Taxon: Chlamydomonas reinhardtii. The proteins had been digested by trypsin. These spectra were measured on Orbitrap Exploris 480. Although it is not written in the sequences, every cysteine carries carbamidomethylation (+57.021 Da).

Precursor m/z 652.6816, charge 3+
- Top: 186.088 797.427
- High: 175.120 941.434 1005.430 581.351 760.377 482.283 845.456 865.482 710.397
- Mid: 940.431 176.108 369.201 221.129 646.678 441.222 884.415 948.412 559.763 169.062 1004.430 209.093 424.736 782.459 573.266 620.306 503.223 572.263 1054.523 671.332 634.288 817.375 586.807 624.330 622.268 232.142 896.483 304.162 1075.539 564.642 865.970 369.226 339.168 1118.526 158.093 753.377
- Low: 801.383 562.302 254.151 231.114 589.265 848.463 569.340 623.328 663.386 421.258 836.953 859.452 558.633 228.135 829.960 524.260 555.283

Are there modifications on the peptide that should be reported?
No, none to report.

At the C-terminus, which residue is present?
R (arginine).

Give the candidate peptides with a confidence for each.
EPASLKRFTESEVIHGR
Posterior probability: 99%
Other contenders: none in contention

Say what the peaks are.
158.093 = y1-NH3; 175.120 = y1; 209.093 = b2-H2O; 232.142 = y2; 369.201 = y3; 482.283 = y4; 581.351 = y5; 646.678 = precursor-H2O^3; 710.397 = y6; 782.459 = b7; 797.427 = y7; 829.960 = y14^2; 865.482 = y15^2

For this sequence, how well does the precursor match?
A theoretical m/z of 652.6814 puts the error at +0.3 ppm.